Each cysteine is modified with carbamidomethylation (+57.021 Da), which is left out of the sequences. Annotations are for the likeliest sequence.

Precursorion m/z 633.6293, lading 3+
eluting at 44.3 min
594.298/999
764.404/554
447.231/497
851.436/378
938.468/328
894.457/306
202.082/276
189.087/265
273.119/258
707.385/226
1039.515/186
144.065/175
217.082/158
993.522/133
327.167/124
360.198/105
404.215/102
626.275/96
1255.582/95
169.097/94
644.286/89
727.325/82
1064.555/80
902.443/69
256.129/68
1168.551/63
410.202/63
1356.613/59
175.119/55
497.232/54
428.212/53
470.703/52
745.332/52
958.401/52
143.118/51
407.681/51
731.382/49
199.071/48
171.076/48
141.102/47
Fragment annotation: 175.119 y1 +R | 360.198 y3 +NA | 447.231 y4 +S | 594.298 y5 +F | 707.385 y6 +L | 764.404 y7 +G | 851.436 y8 +S | 938.468 y9 +S | 1039.515 y10 +T | 1168.551 y11 +E | 1255.582 y12 +S | 217.082 b2 +DT | 644.286 b7 | 199.071 b2-H2O | 626.275 b7-H2O | 189.087 a2 | 141.102 int(PA-CO) | 169.097 int(PA) | 202.082 int(SN) | 256.129 int(PAS) | 273.119 int(SNA) | 327.167 int(PASA) | 428.212 int(PASAT)
Candidate: DTPASATSETSSGLFSNAR, 0.99
Modifications: none | Molecular formula: C77H123N23O33 | Precursor mass error: +0.4 ppm | Explained intensity: 77% | Bond coverage: 12 of 18 | Protein: MON2 protein (SMACR_03354, A0A8S8ZKV0) | Position in protein: 619-637 | Order not fixed by the main ion series: D1-T2, P3-T7, N17-A18

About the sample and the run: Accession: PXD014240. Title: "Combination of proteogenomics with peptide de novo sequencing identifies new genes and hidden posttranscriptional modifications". The origin of the sample is Sordaria macrospora. Conditions of this sample: strain: R19027 (wild type); genotype: wild type; genome: PRJNA391581; material: mycelium; time: 7 days; medium: BMM liquid medium; method: trypsin digestion, pH 8. Digestion: trypsin.